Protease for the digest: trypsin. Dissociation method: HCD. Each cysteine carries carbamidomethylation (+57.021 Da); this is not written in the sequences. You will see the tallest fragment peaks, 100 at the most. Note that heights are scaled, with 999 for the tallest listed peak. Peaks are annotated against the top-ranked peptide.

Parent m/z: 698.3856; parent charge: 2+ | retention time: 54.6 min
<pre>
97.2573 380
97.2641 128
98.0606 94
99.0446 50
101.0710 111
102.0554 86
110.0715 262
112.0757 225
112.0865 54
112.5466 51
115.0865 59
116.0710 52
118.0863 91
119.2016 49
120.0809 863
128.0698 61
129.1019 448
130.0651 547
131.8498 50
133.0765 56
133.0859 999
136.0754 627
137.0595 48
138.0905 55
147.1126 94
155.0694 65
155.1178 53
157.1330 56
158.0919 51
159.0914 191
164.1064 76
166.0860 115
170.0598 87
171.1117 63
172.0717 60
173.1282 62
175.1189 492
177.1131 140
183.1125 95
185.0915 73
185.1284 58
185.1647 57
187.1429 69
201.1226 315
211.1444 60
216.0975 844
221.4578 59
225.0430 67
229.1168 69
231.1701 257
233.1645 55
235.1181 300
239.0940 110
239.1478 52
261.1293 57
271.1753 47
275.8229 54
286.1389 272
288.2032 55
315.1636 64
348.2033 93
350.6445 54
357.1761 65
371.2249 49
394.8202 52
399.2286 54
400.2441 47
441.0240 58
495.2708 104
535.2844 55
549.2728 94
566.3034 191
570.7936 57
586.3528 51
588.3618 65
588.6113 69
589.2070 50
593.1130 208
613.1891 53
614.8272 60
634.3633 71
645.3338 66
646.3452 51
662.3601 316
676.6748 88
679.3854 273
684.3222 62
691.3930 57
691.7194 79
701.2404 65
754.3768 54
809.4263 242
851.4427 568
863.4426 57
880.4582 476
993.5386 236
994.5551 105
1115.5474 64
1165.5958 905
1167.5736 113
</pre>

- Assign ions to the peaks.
    118.0863 y1
  231.1701 y2
  216.0975 b2
  315.1636 b3
  549.2728 b5
  662.3601 b6
  809.4263 b7
  880.4582 b8
  993.5386 b9
  1165.5958 b11
  645.3338 b6-NH3
  863.4426 b8-NH3
  634.3633 a6
  286.1389 int IGD
  348.2033 int PHI
  357.1761 int AIGD
  495.2708 int PHIF
  566.3034 int PHIFA
  679.3854 int PHIFAI
  110.0715 Imm-H
  120.0809 Imm-F

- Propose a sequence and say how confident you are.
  {"TNVPHIFAIGDIV": 0.99}

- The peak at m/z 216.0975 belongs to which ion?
  m/z 216.0975 is b2: the first 2 residues (TN), charge 1+.

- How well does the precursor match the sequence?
  Referenced to the computed m/z of 698.3852, the error is +0.6 ppm.

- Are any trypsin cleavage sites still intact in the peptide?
  None were missed.